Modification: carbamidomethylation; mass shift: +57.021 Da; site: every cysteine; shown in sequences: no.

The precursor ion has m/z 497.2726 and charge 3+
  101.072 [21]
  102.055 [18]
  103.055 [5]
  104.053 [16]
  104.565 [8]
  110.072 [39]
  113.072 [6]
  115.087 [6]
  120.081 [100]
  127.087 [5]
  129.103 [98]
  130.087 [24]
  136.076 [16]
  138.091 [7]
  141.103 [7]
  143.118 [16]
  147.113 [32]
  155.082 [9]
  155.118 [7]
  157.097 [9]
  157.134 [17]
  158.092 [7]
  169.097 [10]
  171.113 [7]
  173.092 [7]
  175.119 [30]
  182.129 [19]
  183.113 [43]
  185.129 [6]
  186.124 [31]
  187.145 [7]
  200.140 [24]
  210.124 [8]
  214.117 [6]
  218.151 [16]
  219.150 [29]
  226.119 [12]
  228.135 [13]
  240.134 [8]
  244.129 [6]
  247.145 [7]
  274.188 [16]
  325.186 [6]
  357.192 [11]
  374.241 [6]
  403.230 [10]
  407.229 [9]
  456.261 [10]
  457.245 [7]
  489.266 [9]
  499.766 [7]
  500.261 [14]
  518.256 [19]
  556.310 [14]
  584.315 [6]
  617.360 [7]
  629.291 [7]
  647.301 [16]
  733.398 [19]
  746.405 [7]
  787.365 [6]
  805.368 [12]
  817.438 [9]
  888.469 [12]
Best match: QVFVQAAEKDGVAK 0.99
Elemental formula: C66H108N18O21; Theoretical neutral mass: 1488.7936 Da; Precursor mass error: +1.6 ppm; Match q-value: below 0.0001; Species: Bordetella bronchiseptica; Precursor neutral mass: 1488.796 Da
Assigned peaks: a1 = 101.07; immonium E = 102.06; immonium F = 120.08; y1-H2O = 129.10; y1-NH3 = 130.09; y1 = 147.11; a2 = 200.14; b2-H2O = 210.12; y2 = 218.15; b2 = 228.14; b3-H2O = 357.19; y4 = 374.24; b4-H2O = 456.26; b4-NH3 = 457.25; y5 = 489.27; y10-H2O^2 = 499.77; y10-NH3^2 = 500.26; b5-H2O = 584.32; y6 = 617.36; y7 = 746.41; y8 = 817.44; y9 = 888.47
Another precursor seems to contribute: NVKDVMGTEDEVR/3 at m/z 497.91, with y1 = 175.12; b2 = 214.12; y2 = 274.19; y3 = 403.23; y4 = 518.26; b5 = 556.31; y5 = 647.30; y7 = 805.37

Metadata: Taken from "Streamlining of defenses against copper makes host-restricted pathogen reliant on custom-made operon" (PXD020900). Sample from Bordetella bronchiseptica. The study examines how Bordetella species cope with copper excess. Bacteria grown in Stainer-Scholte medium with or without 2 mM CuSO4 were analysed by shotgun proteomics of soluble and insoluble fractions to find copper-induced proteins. Experimental condition: material: cells; medium: Stainer-Scholte medium. Proteolysis was carried out with trypsin. Run on Q Exactive.